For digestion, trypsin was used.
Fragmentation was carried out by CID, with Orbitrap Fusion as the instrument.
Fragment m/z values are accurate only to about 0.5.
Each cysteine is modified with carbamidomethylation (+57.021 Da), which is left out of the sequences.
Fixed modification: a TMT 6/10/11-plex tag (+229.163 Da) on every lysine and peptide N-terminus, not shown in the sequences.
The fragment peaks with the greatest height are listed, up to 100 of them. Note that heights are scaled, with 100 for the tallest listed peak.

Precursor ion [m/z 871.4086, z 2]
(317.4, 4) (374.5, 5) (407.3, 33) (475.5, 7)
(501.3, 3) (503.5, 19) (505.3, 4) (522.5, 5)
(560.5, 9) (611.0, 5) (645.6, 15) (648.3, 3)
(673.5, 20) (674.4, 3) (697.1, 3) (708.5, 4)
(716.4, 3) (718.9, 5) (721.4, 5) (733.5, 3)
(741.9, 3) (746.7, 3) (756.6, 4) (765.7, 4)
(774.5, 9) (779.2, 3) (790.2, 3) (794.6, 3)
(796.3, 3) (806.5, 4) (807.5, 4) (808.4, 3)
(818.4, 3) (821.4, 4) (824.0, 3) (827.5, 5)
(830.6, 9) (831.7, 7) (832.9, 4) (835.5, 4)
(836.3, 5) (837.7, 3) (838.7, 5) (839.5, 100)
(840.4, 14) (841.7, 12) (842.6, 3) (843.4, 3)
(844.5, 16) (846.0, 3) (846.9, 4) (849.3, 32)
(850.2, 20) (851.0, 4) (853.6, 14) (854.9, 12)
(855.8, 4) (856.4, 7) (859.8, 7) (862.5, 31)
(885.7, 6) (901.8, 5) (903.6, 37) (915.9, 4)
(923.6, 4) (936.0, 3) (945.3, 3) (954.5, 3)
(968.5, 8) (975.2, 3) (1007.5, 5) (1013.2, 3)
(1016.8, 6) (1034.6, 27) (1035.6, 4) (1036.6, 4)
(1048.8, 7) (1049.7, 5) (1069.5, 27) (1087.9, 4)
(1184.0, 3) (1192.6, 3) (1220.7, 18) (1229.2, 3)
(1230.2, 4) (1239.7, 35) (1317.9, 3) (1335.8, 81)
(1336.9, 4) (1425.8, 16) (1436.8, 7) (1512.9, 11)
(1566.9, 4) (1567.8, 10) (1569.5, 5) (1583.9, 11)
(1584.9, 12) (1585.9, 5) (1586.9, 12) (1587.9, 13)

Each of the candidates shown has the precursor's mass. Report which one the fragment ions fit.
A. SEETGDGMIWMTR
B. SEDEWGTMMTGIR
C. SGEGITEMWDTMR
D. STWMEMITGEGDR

C, sequence SGEGITEMWDTMR. The counts of b and y ions that match are 10 for A, 6 for B, 20 for C and 5 for D.

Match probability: 99%
Matched peaks: 317.4 (b_1); 374.5 (b_2); 407.3 (y_3); 503.5 (b_3); 505.3 (y_4-17); 522.5 (y_4); 560.5 (b_4); 645.6 (a_5); 673.5 (b_5); 674.4 (b_5 isotope); 708.5 (y_5); 756.6 (b_6-18); 774.5 (b_6); 821.4 (y_6-18); 839.5 (y_6); 840.4 (y_6 isotope); 862.5 (p-18^2); 903.6 (b_7); 968.5 (y_7); 1034.6 (b_8); 1035.6 (b_8 isotope); 1069.5 (y_8); 1220.7 (b_9); 1239.7 (y_10); 1335.8 (b_10); 1336.9 (b_10 isotope); 1425.8 (y_12); 1436.8 (b_11); 1567.8 (b_12)